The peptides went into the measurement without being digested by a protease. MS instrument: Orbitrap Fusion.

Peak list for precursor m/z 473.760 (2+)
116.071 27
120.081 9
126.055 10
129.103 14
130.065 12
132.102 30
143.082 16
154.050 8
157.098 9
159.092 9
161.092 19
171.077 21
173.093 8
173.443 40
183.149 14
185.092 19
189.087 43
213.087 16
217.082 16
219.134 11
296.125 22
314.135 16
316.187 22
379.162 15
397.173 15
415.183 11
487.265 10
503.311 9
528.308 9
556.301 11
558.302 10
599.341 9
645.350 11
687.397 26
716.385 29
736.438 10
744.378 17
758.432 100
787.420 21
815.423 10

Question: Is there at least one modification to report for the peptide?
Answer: No, nothing to report.

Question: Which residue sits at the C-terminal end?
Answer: L/I, leucine or isoleucine.

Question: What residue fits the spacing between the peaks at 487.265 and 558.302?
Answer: The spacing comes out at 71.037. That corresponds to alanine (A), residue mass 71.037.

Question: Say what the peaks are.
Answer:
132.102: y(1)+ +L
687.397: y(6)+
758.432: y(7)+ +A
189.087: b(2)+ +ST
487.265: b(5)+ +AAR
558.302: b(6)+ +A
744.378: b(7)+ +W
815.423: b(8)+ +A
171.077: b(2)-H2O+
161.092: a(2)+
716.385: a(7)+
787.420: a(8)+
143.082: int AA
173.093: int TA
159.092: imm W

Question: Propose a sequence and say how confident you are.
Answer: STAARAWAL
Confidence in the match: confident